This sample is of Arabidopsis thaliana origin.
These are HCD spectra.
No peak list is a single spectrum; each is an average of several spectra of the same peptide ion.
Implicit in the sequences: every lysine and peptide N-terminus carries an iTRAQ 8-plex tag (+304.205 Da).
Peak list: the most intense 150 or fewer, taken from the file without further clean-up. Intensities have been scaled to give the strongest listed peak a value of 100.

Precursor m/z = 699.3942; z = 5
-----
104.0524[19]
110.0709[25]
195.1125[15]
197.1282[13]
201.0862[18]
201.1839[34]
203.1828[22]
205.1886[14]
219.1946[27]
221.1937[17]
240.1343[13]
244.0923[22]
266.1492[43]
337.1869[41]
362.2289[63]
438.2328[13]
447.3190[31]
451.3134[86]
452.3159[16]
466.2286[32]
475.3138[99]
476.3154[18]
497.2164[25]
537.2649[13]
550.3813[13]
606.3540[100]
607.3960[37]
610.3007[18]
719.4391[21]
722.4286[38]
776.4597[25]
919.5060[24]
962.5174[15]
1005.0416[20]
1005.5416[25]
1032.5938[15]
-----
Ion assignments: 451.3134: y1; 550.3813: y2; 607.3960: y3; 722.4286: y4; 362.2289: b1; 475.3138: b2; 606.3540: b3; 719.4391: b4; 776.4597: b5; 962.5174: b7; 1005.0416: b16^2; 447.3190: a2; 195.1125: int(PP); 197.1282: int(PV); 201.0862: int(AE); 240.1343: int(PAA); 244.0923: int(DQ); 266.1492: int(PPA); 337.1869: int(PPAA); 466.2286: int(PPAAE); 497.2164: int(HMLD); 537.2649: int(PPAAEA); 104.0524: Imm-M; 110.0709: Imm-H; 452.3159: y1 M+1; 476.3154: b2 M+1; 1005.5416: b16^2 M+1
Possible identities:
1. GIMLGADQPVILHMLDIPPAAEALN(deam)GVK (90%)
Elemental formula: C143[13C]14H262N38[15N]2O44S2
Backbone bonds with an ion: 11 of 27
Protein: Malate dehydrogenase 1, cytoplasmic (MDH1, P93819)
Position in protein: 28-55
Species: Arabidopsis thaliana
Order not fixed by the main ion series: A6-D7, Q8-D16, I17-L24